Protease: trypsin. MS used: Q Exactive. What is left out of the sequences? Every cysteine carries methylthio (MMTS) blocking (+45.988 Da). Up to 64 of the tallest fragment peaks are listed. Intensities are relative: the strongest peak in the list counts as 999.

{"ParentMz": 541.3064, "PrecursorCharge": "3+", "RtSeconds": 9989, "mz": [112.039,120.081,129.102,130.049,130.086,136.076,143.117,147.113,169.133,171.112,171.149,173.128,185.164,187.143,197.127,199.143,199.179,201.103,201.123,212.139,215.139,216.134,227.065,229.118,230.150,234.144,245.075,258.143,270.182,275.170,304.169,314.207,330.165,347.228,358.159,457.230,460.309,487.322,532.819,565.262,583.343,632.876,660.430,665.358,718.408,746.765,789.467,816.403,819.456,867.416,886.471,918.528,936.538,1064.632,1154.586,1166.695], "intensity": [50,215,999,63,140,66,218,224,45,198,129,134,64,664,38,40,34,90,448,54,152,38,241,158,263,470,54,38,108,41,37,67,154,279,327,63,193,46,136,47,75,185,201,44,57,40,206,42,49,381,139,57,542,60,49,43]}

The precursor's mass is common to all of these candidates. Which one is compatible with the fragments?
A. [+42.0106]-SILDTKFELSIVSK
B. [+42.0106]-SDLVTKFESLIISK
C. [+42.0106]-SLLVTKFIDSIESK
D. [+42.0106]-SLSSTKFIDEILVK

Candidate B, [+42.0106]-SDLVTKFESLIISK.

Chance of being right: 99%
Peak assignments: 147.113 is y(1) +K, 234.144 is y(2) +S, 347.228 is y(3) +I, 460.309 is y(4) +I, 660.430 is y(6) +SL, 789.467 is y(7) +E, 936.538 is y(8) +F, 1064.632 is y(9) +K, 532.819 is y(9)++, 583.343 is y(10)++ +T, 632.876 is y(11)++ +V, 130.049 is b(1) +[+42.0106]-S, 245.075 is b(2) +D, 358.159 is b(3) +L, 457.230 is b(4) +V, 129.102 is y(1)-H2O, 130.086 is y(1)-NH3, 216.134 is y(2)-H2O, 918.528 is y(8)-H2O, 227.065 is b(2)-H2O, 816.403 is b(7)-NH3, 330.165 is a(3), 173.128 is internal-VT-CO, 201.123 is internal-VT, 212.139 is internal-TK-H2O, 229.118 is internal-DL, 230.150 is internal-TK, 314.207 is internal-LVT, 120.081 is Imm-F